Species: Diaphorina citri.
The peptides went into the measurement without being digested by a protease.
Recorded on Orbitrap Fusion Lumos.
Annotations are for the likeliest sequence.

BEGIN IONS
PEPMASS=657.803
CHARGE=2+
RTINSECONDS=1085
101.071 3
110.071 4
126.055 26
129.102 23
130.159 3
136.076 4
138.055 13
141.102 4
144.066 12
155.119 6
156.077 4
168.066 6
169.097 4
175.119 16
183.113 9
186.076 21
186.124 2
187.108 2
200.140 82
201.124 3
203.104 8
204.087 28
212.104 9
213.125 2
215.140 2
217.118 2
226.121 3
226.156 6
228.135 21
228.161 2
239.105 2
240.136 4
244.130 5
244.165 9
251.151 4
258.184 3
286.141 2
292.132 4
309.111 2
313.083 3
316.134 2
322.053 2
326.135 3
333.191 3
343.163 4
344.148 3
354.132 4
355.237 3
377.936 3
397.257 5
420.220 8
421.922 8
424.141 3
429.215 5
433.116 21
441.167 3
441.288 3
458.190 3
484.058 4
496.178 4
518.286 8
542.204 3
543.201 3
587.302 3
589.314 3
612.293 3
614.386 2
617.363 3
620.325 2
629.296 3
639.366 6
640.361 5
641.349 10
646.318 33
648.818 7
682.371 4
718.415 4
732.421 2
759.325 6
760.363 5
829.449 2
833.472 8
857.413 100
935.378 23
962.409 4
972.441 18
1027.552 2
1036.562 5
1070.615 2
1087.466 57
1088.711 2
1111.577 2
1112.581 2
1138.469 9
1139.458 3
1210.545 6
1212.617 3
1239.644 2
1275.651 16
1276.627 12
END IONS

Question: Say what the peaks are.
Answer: 175.119 -> y1 +R, 333.191 -> y3 +GT, 420.220 -> y4 +S, 646.318 -> y6 +PE, 760.363 -> y7 +N, 857.413 -> y8 +P, 429.215 -> y8(2+), 972.441 -> y9 +D, 1087.466 -> y10 +D, 228.135 -> b2 +NI, 343.163 -> b3 +D, 458.190 -> b4 +D, 629.296 -> y6-17, 326.135 -> b3-17, 441.167 -> b4-17, 200.140 -> a2, 212.104 -> int(PN), 344.148 -> int(IDD)

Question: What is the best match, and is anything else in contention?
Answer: NIDDPNPESGTR
Confidence in the match: 99%

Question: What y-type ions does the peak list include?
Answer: y1, y3, y4, y6, y7, y8, y9 and y10.

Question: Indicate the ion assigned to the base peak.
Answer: Peak m/z 857.413 -> y8: the last 8 residues (PNPESGTR), charge 1+.